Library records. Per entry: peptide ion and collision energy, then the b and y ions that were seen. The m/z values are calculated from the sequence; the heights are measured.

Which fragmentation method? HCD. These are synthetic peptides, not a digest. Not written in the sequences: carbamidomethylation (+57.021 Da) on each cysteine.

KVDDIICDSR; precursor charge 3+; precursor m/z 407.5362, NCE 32
175.119   199 (y1) / 228.171   14 (b2) / 262.151   1000 (y2) / 269.108   59 (y4(2+)) / 343.198   171 (b3) / 377.178   228 (y3) / 458.225   321 (b4) / 537.209   957 (y4)
571.309   413 (b5) / 650.293   113 (y5) / 684.393   18 (b6)

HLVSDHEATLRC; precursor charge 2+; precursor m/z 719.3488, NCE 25
179.048   165 (y1) / 251.150   1000 (b2) / 335.150   44 (y2) / 350.219   280 (b3) / 448.234   37 (y3) / 549.281   100 (y4) / 552.278   286 (b5) / 594.277   230 (y10(2+))
620.318   155 (y5) / 630.328   301 (b11(2+)) / 650.819   485 (y11(2+)) / 689.337   90 (b6) / 749.361   150 (y6) / 818.379   99 (b7) / 886.420   417 (y7) / 1001.447   87 (y8)
1088.479   545 (y9) / 1187.547   969 (y10) / 1300.631   100 (y11)

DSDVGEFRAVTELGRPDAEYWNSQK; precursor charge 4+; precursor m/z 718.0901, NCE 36
147.113   888 (y1) / 203.066   506 (b2) / 275.171   144 (y2) / 318.093   1000 (b3) / 362.203   251 (y3) / 417.162   64 (b4) / 476.246   163 (y4) / 662.326   96 (y5)
707.355   89 (y18(3+)) / 725.839   96 (y12(2+)) / 756.378   261 (y19(3+)) / 782.381   161 (y13(2+)) / 799.393   94 (y20(3+)) / 818.400   784 (y21(3+)) / 846.902   61 (y14(2+)) / 851.422   287 (y22(3+))
889.765   198 (y23(3+)) / 897.426   219 (y15(2+)) / 946.961   50 (y16(2+)) / 1025.469   51 (y8) / 1076.501   62 (b10)

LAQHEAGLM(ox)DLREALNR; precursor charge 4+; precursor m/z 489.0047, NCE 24
175.119   5 (y1) / 185.128   110 (b2) / 225.627   3 (b4(2+)) / 289.162   5 (y2) / 290.148   31 (b5(2+)) / 325.666   26 (b6(2+)) / 354.177   5 (b7(2+)) / 378.529   19 (y9(3+))
379.717   6 (y6(2+)) / 402.246   13 (y3) / 410.719   21 (b8(2+)) / 416.224   36 (y10(3+)) / 435.231   19 (y11(3+)) / 436.259   409 (y7(2+)) / 450.246   14 (b4) / 451.231   7 (b12(3+))
458.910   7 (y12(3+)) / 484.237   26 (b9(2+)) / 493.773   121 (y8(2+)) / 541.750   65 (b10(2+)) / 547.611   149 (y14(3+)) / 567.290   276 (y9(2+)) / 579.289   27 (b5) / 590.297   232 (y15(3+))
593.633   7 (b16(3+)) / 613.976   1000 (y16(3+)) / 623.832   44 (y10(2+)) / 650.326   24 (b6) / 652.343   174 (y11(2+)) / 687.862   112 (y12(2+)) / 707.347   96 (b7) / 752.383   85 (y13(2+))
820.431   54 (b8) / 820.912   50 (y14(2+))

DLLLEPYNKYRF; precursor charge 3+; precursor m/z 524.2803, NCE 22
166.086   8 (y1) / 229.118   271 (b2) / 342.202   90 (b3) / 455.286   13 (b4) / 485.251   4 (y3) / 494.256   148 (y7(2+)) / 558.777   153 (y8(2+)) / 584.329   5 (b5)
615.319   646 (y9(2+)) / 671.861   1000 (y10(2+)) / 987.505   34 (y7)

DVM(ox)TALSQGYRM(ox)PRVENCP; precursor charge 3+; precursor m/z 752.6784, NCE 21
116.071   534 (y1) / 215.103   177 (b2) / 362.138   213 (b3) / 534.223   177 (b5) / 805.364   378 (y13(2+)) / 861.906   718 (y14(2+)) / 862.398   560 (b8) / 897.425   413 (y15(2+))
947.949   671 (y16(2+)) / 990.967   190 (b17(2+)) / 1021.466   562 (y17(2+)) / 1070.982   1000 (b18(2+)) / 1071.000   1000 (y18(2+))

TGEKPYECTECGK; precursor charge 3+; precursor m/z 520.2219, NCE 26
147.113   38 (y1) / 159.076   303 (b2) / 204.134   58 (y2) / 288.119   54 (b3) / 297.631   82 (y5(2+)) / 338.669   65 (b6(2+)) / 364.165   176 (y3) / 377.647   237 (y6(2+))
403.190   259 (b7(2+)) / 416.214   23 (b4) / 442.168   36 (y7(2+)) / 483.205   86 (b8(2+)) / 493.208   273 (y4) / 572.226   181 (y9(2+)) / 594.255   643 (y5) / 636.273   254 (y10(2+))
676.330   168 (b6) / 700.795   437 (y11(2+)) / 729.305   1000 (y12(2+)) / 754.286   464 (y6) / 805.373   282 (b7) / 883.328   78 (y7) / 965.403   44 (b8) / 1143.445   169 (y9)

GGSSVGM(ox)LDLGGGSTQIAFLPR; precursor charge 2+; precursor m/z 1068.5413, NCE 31
175.119   79 (y1) / 272.172   551 (y2) / 289.114   32 (b4) / 385.256   324 (y3) / 532.324   232 (y4) / 592.240   28 (b7) / 603.361   351 (y5) / 705.324   43 (b8)
716.445   110 (y6) / 820.351   35 (b9) / 844.504   61 (y7) / 933.435   46 (b10) / 945.552   96 (y8) / 990.456   31 (b11) / 1032.584   112 (y9) / 1089.605   187 (y10)
1146.627   350 (y11) / 1203.648   1000 (y12) / 1316.732   384 (y13) / 1431.759   527 (y14) / 1544.843   264 (y15) / 1748.900   108 (y17)

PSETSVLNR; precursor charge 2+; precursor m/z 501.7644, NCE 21
175.119   159 (y1) / 185.092   679 (b2) / 314.135   308 (b3) / 402.246   342 (y3) / 415.182   311 (b4) / 453.238   111 (y8(2+)) / 588.346   523 (y5) / 689.394   752 (y6)
818.437   960 (y7) / 905.469   1000 (y8)

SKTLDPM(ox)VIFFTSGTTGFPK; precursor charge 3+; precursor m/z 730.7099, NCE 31
147.113   141 (y1) / 216.134   203 (b2) / 244.166   990 (y2) / 317.182   35 (b3) / 321.676   146 (b6(2+)) / 391.234   116 (y3) / 395.194   458 (b7(2+)) / 397.706   24 (y8(2+))
430.266   86 (b4) / 444.728   341 (b8(2+)) / 448.255   149 (y4) / 501.270   135 (b9(2+)) / 545.293   488 (b5) / 549.303   177 (y5) / 574.805   166 (b10(2+)) / 642.346   44 (b6)
648.339   71 (b11(2+)) / 650.351   147 (y6) / 698.863   89 (b12(2+)) / 707.372   687 (y7) / 742.379   26 (b13(2+)) / 789.381   658 (b7) / 794.404   1000 (y8) / 823.418   30 (y15(2+))
888.450   840 (b8) / 895.452   912 (y9) / 900.448   32 (b17(2+)) / 1001.534   505 (b9) / 1042.520   593 (y10) / 1148.602   265 (b10) / 1189.589   667 (y11) / 1295.670   46 (b11)
1302.673   40 (y12)

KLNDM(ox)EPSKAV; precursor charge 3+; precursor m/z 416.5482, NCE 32
118.086   161 (y1) / 189.123   73 (y2) / 242.186   58 (b2) / 251.155   222 (y5(2+)) / 309.649   23 (b5(2+)) / 317.218   223 (y3) / 356.229   161 (b3) / 404.250   241 (y4)
471.256   1000 (b4) / 501.303   705 (y5) / 618.292   142 (b5) / 630.346   28 (y6) / 747.334   56 (b6) / 931.419   24 (b8)

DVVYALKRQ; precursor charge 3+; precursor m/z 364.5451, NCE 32
147.076   112 (y1) / 215.103   83 (b2) / 272.682   103 (y4(2+)) / 303.178   98 (y2) / 308.200   192 (y5(2+)) / 389.732   290 (y6(2+)) / 431.272   302 (y3) / 439.266   73 (y7(2+))
544.357   436 (y4) / 615.394   1000 (y5) / 778.457   381 (y6)